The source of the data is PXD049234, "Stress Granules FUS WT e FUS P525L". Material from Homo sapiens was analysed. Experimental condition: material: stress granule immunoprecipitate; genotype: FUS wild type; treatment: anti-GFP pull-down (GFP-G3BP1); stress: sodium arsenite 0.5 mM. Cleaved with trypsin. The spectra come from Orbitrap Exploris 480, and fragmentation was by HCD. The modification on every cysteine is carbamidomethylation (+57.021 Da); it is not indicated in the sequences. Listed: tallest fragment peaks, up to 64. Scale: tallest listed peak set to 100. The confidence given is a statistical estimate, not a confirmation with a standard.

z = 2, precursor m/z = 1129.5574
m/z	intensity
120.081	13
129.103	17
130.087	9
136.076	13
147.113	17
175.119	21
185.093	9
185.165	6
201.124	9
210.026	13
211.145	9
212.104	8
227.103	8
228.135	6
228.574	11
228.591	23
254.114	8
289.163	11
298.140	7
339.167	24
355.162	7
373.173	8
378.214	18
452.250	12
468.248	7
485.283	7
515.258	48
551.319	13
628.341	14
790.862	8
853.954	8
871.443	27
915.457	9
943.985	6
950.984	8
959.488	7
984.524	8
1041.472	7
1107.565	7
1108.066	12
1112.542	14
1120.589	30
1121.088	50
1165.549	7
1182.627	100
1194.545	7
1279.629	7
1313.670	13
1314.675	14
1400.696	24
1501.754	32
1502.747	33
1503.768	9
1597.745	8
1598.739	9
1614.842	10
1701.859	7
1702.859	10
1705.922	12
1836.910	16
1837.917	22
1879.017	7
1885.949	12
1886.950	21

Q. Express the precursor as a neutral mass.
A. In daltons, 2257.100, from (m/z − 1.00728) × 2.

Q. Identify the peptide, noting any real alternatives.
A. GDLSPSSLTSMPTLGWLPENR (prob. 99%)

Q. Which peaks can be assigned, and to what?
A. y1 175.119, y2 289.163, y4 515.258, y5 628.341, y7 871.443, y8 984.524, y10 1182.627, y11 1313.670, y12 1400.696, y13 1501.754, y14 1614.842, y15 1701.859, y17 1885.949, b4 373.173, b4-H2O 355.162, y11 isotope 1314.675, y13 isotope 1502.747, y15 isotope 1702.859, y17 isotope 1886.950

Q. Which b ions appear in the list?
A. b4.